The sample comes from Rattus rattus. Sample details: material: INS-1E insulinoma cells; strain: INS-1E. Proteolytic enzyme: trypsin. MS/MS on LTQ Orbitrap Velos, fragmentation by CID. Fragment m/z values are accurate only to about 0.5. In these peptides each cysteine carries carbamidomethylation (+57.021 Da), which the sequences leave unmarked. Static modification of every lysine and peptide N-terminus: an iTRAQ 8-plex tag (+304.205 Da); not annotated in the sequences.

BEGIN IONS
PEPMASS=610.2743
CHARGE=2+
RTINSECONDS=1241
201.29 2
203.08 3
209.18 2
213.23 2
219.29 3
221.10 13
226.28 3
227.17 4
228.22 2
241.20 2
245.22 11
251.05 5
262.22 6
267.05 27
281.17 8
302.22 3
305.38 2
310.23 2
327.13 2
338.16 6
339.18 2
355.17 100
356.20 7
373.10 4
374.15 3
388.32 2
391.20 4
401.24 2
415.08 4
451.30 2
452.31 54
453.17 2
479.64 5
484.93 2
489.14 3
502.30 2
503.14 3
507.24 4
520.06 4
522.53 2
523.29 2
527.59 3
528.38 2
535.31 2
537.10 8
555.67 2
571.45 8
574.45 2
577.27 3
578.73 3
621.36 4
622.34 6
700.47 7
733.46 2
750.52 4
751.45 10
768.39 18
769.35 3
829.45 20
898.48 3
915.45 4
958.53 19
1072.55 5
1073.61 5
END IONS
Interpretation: M(ox)FTEENE 99%
PTMs: oxidation on M1
Elemental formula: C44[13C]7H78N11[15N]O20S
Monoisotopic mass: 1218.5381 Da
Precursor error: -3.3 ppm
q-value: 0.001
Source protein: Geranylgeranyl pyrophosphate synthase (Ggps1, Q6F596)
Location: 294-300
Residues whose order the peaks leave open: none
Peak assignments:
  245.22 y2-NH3
  262.22 y2
  391.20 y3
  452.31 b1
  453.17 b1 isotope
  502.30 y4-H2O
  503.14 y4-NH3
  571.45 a2
  621.36 y5
  700.47 b3
  768.39 y6
  769.35 y6 isotope
  829.45 b4
  958.53 b5
  1072.55 b6